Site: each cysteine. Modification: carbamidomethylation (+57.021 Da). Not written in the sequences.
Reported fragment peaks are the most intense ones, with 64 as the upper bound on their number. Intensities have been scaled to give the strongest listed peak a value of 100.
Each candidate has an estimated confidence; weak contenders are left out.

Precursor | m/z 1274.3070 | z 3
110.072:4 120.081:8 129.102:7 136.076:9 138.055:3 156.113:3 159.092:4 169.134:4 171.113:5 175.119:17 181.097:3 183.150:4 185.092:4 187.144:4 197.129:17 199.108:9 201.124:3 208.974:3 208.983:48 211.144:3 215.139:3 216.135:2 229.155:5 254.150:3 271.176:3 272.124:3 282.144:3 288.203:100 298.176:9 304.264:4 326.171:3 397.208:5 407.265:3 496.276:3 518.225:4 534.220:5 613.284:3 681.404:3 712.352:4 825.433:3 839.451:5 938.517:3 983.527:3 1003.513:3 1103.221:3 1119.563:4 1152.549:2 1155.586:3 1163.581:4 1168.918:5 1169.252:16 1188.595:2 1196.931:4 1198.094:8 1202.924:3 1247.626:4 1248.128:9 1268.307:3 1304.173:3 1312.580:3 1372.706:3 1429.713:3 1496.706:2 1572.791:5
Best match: LTTPTYGDLN[+0.9840]HLVSATMSGVTTCLRFPGQLNADLR (0.65) / LTTPTYGDLNHLVSATMSGVTTCLRFPGQLNADLR isolated at M+1 (0.15)
Precursor neutral mass: 3819.899 Da
Fragment matches, assuming the first:
110.072 4 immonium H
120.081 8 immonium F
129.102 7 none
136.076 9 immonium Y
138.055 3 none
156.113 3 none
159.092 4 none
169.134 4 none
171.113 5 int(TP-CO)
175.119 17 y1
181.097 3 int(TP-H2O)
183.150 4 none
185.092 4 none
187.144 4 a2
197.129 17 b2-H2O
199.108 9 int(TP)
201.124 3 int(VT)
208.974 3 none
208.983 48 none
211.144 3 none
215.139 3 b2
216.135 2 none
229.155 5 none
254.150 3 none
271.176 3 y2-NH3
272.124 3 none
282.144 3 none
288.203 100 y2
298.176 9 b3-H2O
304.264 4 none
326.171 3 none
397.208 5 none
407.265 3 none
496.276 3 b5-H2O
518.225 4 none
534.220 5 int(PTYGD)
613.284 3 none
681.404 3 none
712.352 4 none
825.433 3 none
839.451 5 none
938.517 3 none
983.527 3 y9
1003.513 3 none
1103.221 3 none
1119.563 4 none
1152.549 2 none
1155.586 3 none
1163.581 4 none
1168.918 5 none
1169.252 16 y32³⁺
1188.595 2 none
1196.931 4 none
1198.094 8 y22²⁺
1202.924 3 y33³⁺
1247.626 4 y23²⁺
1248.128 9 y23²⁺ isotope
1268.307 3 parent-H2O³⁺
1304.173 3 y24²⁺
1312.580 3 none
1372.706 3 y25²⁺
1429.713 3 none
1496.706 2 none
1572.791 5 y29²⁺

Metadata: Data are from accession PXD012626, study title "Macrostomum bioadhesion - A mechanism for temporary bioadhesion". The sample analysed here came from Macrostomum lignano. Sample details: strain: DV1. Proteins were digested with trypsin. How were the spectra acquired? On Q Exactive, using HCD.